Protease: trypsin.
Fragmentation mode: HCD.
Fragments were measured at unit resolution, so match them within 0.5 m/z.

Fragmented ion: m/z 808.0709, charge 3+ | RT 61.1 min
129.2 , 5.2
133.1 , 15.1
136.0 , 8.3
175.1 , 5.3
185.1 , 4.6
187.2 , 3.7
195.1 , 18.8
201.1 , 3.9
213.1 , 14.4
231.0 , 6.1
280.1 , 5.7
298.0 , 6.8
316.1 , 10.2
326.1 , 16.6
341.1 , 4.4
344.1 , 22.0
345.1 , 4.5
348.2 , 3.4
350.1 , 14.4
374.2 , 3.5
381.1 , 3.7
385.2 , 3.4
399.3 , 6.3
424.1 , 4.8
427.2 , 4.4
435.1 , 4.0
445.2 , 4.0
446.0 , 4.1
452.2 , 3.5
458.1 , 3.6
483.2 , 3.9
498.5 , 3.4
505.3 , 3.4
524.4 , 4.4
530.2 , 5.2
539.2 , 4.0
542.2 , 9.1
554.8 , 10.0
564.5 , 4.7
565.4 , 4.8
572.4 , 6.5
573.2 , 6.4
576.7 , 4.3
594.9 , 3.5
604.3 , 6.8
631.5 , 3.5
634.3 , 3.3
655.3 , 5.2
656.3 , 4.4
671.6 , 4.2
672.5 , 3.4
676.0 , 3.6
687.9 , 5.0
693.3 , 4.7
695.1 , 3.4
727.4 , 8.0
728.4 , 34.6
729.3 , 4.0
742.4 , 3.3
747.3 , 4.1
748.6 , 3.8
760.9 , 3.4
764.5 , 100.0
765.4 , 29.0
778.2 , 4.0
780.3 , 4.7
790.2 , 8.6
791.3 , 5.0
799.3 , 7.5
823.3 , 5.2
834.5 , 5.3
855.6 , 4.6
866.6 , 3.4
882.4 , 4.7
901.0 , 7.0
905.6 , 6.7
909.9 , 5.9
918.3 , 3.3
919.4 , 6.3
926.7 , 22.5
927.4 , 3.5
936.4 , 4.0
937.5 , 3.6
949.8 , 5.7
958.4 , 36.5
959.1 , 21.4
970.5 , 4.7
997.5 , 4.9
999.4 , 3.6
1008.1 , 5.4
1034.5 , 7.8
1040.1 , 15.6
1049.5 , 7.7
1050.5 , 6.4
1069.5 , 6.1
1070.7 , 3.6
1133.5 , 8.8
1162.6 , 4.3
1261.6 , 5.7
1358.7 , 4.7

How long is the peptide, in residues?
A total of 21 residues.

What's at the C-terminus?
It is arginine (R).

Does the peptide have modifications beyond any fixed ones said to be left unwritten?
Yes (acetylation on the N-terminus and oxidation on M16).

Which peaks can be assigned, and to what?
- y1 +R, 175.1
- y3 +QA, 374.2
- y4 +A, 445.2
- y8, 919.4
- y9 +D, 1034.5
- y10 +V, 1133.5
- y11 +K, 1261.6
- y11^2, 631.5
- y15^2, 866.6
- y17^2 +PS, 958.4
- y18^2 +Y, 1040.1
- b2 +(+42.01)-ST, 231.0
- b3 +L, 344.1
- b5 +YP, 604.3
- b2-H2O, 213.1
- b3-H2O, 326.1
- a3, 316.1
- immonium Y, 136.0

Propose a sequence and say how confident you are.
(+42.01)-STLYPSLEDLKVDQAM(+15.99)QAQAR
Estimated probability: 99%
Also possible: none in contention